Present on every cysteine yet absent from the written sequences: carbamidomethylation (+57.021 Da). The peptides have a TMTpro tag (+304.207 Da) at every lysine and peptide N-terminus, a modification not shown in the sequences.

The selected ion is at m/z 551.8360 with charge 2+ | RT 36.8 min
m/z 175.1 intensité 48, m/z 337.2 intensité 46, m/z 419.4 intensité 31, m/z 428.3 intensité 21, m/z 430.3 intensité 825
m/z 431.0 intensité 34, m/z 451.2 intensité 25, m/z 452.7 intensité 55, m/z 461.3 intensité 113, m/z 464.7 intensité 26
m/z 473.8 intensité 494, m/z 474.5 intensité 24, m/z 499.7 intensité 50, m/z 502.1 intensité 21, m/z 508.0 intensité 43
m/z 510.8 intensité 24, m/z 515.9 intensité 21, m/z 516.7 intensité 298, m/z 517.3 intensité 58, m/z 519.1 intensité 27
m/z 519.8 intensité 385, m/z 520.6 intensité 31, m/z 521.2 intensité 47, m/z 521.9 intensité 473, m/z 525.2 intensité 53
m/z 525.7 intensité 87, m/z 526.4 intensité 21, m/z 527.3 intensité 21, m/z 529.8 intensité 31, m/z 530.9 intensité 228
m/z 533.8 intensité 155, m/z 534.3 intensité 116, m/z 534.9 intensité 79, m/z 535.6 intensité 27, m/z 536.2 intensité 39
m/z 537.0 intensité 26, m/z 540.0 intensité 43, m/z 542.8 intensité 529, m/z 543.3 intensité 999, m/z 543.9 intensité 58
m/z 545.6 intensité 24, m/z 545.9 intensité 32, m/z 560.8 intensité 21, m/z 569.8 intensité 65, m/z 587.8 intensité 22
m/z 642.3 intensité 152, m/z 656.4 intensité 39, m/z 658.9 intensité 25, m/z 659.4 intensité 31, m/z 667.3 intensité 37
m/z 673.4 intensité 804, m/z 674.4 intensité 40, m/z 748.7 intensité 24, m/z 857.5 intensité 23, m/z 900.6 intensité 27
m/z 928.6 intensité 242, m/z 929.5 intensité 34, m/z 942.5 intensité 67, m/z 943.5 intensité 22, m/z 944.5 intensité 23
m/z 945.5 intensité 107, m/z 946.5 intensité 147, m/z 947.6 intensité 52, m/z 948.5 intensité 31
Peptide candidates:
  RPDIAAR: toss-up
  RPDLAAR: toss-up
These differ only by I and L, which have the same mass.
Peak assignments for the first candidate: y1 (175.1); y4 (430.3); b1 (461.3); y5-H2O (527.3); precursor-H2O 2+ (543.3); y6 (642.3); b3-NH3 (656.4); b3 (673.4); b3 isotope (674.4); b5 (857.5); b6 (928.6); b6 isotope (929.5)

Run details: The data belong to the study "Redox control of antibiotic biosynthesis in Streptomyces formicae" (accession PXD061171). Sample: Streptomyces formicae. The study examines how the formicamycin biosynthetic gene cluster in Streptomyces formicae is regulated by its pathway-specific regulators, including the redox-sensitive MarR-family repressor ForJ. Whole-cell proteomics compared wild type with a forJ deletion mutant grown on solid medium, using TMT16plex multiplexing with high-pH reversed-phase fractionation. The sample: material: whole-cell biomass; medium: SFM agar; time: 5 days growth. Digestion of the proteins employed trypsin. These are CID spectra acquired on Orbitrap Eclipse. Fragment m/z values are accurate only to about 0.5.